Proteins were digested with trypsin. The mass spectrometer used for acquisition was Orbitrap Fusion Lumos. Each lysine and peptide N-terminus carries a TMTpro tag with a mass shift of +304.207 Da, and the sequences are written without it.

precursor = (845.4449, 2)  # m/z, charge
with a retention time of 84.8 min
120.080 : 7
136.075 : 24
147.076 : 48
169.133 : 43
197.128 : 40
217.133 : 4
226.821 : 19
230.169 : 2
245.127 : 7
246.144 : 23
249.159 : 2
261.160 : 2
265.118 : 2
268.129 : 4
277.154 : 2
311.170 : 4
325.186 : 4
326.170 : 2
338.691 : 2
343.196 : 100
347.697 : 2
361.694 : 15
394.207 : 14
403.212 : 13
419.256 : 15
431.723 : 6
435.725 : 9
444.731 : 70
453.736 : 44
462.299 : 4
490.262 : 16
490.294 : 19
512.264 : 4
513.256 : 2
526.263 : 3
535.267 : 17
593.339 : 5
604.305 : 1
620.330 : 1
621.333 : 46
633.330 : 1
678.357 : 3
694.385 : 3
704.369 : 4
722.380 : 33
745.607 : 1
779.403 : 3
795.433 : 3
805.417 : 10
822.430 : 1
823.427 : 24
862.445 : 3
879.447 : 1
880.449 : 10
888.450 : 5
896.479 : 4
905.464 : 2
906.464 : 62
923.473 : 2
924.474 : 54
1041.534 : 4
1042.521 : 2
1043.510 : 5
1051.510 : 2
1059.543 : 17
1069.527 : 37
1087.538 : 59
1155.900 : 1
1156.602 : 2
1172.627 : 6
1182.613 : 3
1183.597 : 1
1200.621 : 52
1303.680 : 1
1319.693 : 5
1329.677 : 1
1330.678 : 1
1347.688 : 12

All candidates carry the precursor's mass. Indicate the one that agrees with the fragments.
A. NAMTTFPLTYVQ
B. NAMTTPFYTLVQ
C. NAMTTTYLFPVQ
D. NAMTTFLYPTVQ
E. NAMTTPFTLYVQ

(C)
How many b and y ions match? 7 for A, 7 for B, 13 for C, 7 for D and 7 for E.

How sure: 0.99
Fragment ions: {"imm. F": 120.080, "imm. Y": 136.075, "y1": 147.076, "internal PV-CO": 169.133, "internal PV": 197.128, "internal FP-CO": 217.133, "internal FP": 245.127, "y2": 246.144, "internal YL-CO": 249.159, "internal LF": 261.160, "internal TY": 265.118, "internal YL": 277.154, "y3-H2O": 325.186, "y3-NH3": 326.170, "y3": 343.196, "b1": 419.256, "a2": 462.299, "y4": 490.262, "b2": 490.294, "a3": 593.339, "b3-NH3": 604.305, "b3": 621.333, "a4": 694.385, "b4-H2O": 704.369, "b4": 722.380, "a5": 795.433, "b5-H2O": 805.417, "b5": 823.427, "a6": 896.479, "b6-H2O": 906.464, "b6": 924.474, "a7": 1059.543, "b7-H2O": 1069.527, "b7": 1087.538, "a8": 1172.627, "b8-H2O": 1182.613, "b8-NH3": 1183.597, "b8": 1200.621, "a9": 1319.693, "b9-H2O": 1329.677, "b9-H2O 13C": 1330.678, "b9": 1347.688}